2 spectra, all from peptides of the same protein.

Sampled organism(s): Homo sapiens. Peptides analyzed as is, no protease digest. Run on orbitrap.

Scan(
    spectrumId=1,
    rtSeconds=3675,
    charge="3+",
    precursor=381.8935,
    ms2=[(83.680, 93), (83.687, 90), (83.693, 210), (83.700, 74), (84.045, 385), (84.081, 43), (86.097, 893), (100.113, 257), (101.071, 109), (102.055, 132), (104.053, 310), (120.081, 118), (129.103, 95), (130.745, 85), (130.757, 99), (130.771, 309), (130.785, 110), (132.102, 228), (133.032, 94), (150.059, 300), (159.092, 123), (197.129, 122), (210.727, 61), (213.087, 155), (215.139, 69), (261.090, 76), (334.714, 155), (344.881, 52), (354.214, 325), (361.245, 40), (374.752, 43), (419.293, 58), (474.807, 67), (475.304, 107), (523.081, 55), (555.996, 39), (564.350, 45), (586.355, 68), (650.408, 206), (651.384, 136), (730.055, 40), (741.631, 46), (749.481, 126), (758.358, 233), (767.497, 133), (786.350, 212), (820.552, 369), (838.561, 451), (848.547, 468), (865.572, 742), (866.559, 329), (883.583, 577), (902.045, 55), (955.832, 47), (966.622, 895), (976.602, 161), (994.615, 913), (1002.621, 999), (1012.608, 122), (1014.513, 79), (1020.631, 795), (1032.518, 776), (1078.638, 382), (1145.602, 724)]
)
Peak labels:
- 150.059: y1 +M
- 334.714: b5++
- 767.497: b6 +V
- 866.559: b7 +V
- 994.615: b8 +Q
- 261.090: y2-NH3
- 650.408: b5-H2O
- 749.481: b6-H2O
- 848.547: b7-H2O
- 976.602: b8-H2O
- 102.055: a1
- 215.139: a2
- 838.561: a7
- 966.622: a8
- 84.045: imm E-H2O
- 86.097: imm L/I
- 101.071: imm Q
- 104.053: imm M
Assignment: EIRIRVVQM
Est. probability: 99%

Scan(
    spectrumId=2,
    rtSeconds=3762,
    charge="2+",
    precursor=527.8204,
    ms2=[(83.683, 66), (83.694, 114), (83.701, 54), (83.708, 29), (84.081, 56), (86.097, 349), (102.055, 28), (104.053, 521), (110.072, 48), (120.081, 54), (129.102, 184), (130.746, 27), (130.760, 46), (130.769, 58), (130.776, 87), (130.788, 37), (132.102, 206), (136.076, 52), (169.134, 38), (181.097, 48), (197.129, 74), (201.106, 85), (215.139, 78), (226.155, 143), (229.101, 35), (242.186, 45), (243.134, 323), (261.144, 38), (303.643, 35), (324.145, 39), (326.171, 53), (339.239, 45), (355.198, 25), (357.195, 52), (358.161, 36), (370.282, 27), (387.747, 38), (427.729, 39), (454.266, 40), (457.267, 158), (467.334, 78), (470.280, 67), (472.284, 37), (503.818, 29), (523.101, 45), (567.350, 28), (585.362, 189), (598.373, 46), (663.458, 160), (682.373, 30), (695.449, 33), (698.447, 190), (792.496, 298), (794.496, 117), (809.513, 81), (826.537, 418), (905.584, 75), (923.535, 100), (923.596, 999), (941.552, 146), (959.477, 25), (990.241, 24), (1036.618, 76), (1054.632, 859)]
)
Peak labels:
- 132.102: y1 +L
- 261.144: y2 +E
- 457.267: y4 +PV
- 585.362: y5 +K
- 698.447: y6 +L
- 826.537: y7 +K
- 923.596: y8 +P
- 229.101: b2 +MP
- 357.195: b3 +K
- 470.280: b4 +L
- 598.373: b5 +K
- 794.496: b7 +PV
- 923.535: b8 +E
- 243.134: y2-H2O
- 567.350: y5-H2O
- 809.513: y7-NH3
- 905.584: y8-H2O
- 201.106: a2
- 1054.632: prec
- 169.134: int PV-CO
- 197.129: int PV
- 226.155: int PK
- 242.186: int KL
- 326.171: int PVE
- 339.239: int PKL
- 370.282: int KLK
- 454.266: int KPVE
- 467.334: int PKLK
- 663.458: int PKLKPV
- 84.081: imm K-NH3
- 86.097: imm L/I
- 102.055: imm E
- 104.053: imm M
Assignment: MPKLKPVEL
Est. probability: 99%

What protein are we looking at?
DNA-dependent protein kinase catalytic subunit (PRKDC, P78527).